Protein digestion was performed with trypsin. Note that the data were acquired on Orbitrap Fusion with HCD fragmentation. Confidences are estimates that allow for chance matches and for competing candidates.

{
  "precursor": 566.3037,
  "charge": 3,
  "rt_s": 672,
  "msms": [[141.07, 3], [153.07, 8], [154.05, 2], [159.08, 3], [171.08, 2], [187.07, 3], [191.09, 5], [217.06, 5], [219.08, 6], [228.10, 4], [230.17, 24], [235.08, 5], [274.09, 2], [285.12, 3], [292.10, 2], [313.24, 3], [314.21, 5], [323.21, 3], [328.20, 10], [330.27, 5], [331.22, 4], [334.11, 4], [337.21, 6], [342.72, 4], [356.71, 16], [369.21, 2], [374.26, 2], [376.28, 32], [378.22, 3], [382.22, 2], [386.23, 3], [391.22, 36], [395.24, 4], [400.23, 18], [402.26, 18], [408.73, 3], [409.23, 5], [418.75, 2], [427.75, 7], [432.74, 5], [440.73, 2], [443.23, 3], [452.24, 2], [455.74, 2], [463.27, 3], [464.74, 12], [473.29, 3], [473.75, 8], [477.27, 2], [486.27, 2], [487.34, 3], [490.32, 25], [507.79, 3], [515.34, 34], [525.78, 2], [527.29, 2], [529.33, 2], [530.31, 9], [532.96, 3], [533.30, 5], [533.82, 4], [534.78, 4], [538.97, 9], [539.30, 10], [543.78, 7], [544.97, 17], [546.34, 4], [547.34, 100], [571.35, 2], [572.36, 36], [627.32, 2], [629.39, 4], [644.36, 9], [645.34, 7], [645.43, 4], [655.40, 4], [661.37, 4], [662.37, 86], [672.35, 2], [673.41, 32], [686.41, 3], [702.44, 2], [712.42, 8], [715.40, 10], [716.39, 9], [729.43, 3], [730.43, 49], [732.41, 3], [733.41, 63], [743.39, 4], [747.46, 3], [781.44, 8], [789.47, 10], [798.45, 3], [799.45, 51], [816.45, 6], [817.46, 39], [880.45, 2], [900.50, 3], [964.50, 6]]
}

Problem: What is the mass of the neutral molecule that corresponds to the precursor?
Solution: 1695.889 Da = 3 × (m/z − 1.00728).

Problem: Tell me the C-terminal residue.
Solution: The residue is lysine (K).

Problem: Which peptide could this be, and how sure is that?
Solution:
  [TMT6plex]-TALGTGSM[Oxidation]ADGNK[TMT6plex], probability 0.99

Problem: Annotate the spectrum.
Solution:
mz,ion
141.07,int GT-H2O
159.08,int GT
187.07,int AD
191.09,int M[Oxidation]A-CO
217.06,int SM[Oxidation]-H2O
219.08,int M[Oxidation]A
230.17,intact tag
235.08,int SM[Oxidation]
274.09,int GSM[Oxidation]-H2O
292.10,int GSM[Oxidation]
331.22,b1
334.11,int M[Oxidation]AD
374.26,a2
376.28,y1
402.26,b2
408.73,y6-CH4SO++
440.73,y6++
473.29,y2-NH3
487.34,a3
490.32,y2
515.34,b3
529.33,y3-H2O
530.31,y3-NH3
544.97,parent-CH4SO+++
547.34,y3
572.36,b4
644.36,y4-H2O
645.34,y4-NH3
655.40,b5-H2O
662.37,y4
673.41,b5
702.44,a6
712.42,b6-H2O
715.40,y5-H2O
716.39,y5-NH3
730.43,b6
733.41,y5
789.47,a7
799.45,b7-H2O
817.46,b7
880.45,y6
900.50,b8-CH4SO
964.50,b8